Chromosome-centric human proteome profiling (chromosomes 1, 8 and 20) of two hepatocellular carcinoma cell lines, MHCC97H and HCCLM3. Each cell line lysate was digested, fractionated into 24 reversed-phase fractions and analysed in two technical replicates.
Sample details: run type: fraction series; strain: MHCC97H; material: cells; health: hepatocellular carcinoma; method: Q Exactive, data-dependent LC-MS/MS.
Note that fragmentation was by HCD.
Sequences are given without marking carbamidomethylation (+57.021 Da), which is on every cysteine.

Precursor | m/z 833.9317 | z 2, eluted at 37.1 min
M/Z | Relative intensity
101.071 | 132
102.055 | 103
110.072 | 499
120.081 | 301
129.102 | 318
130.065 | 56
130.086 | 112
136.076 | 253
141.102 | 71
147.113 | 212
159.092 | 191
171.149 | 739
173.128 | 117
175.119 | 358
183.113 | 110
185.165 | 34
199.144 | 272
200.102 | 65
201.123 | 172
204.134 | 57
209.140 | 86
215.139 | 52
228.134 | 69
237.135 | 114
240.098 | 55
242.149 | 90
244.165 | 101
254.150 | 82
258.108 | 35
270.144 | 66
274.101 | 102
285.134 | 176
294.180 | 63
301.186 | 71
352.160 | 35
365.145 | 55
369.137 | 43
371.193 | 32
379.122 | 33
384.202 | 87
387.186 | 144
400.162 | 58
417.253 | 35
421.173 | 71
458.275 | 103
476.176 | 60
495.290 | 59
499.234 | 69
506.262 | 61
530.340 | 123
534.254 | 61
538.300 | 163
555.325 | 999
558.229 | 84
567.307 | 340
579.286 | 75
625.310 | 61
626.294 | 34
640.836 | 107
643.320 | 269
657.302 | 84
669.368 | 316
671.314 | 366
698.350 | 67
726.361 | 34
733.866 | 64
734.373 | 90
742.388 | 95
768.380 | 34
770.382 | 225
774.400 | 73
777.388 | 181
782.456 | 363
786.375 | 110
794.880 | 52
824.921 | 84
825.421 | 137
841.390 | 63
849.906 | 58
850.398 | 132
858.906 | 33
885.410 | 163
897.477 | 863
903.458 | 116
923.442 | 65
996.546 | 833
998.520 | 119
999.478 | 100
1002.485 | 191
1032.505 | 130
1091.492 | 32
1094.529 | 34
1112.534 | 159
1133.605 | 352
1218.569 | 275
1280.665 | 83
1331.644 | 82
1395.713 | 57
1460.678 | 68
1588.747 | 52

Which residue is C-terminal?
R, arginine.

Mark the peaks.
175.119 y1, 458.275 y4, 555.325 y5, 669.368 y6, 782.456 y7, 897.477 y8, 996.546 y9, 1133.605 y10, 567.307 y10²⁺, 1280.665 y11, 640.836 y11²⁺, 1395.713 y12, 698.350 y12²⁺, 733.866 y13²⁺, 777.388 y14²⁺, 201.123 b2, 387.186 b4, 534.254 b5, 671.314 b6, 770.382 b7, 885.410 b8, 1112.534 b10, 538.300 y5-NH3, 768.380 y14-H2O²⁺, 183.113 b2-H2O, 254.150 b3-H2O, 1094.529 b10-H2O, 173.128 a2, 244.165 a3, 506.262 a5, 643.320 a6, 742.388 a7, 824.921 parent-H2O²⁺, 825.421 parent-NH3²⁺, 209.140 internal HV-CO, 228.134 internal LN, 237.135 internal HV, 274.101 internal SAD, 285.134 internal FH, 352.160 internal HVD, 384.202 internal FHV, 400.162 internal DFH, 421.173 internal SADF, 110.072 Imm-H, 120.081 Imm-F, 734.373 y13²⁺ M+1

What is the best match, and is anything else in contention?
#1 ISADFHVDLNPPSVR: 99%

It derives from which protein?
Dedicator of cytokinesis protein 11 (DOCK11, Q5JSL3), residues 411 to 425.

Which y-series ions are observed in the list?
y1, y4, y5, y6, y7, y8, y9, y10, y11, y12, y13 and y14.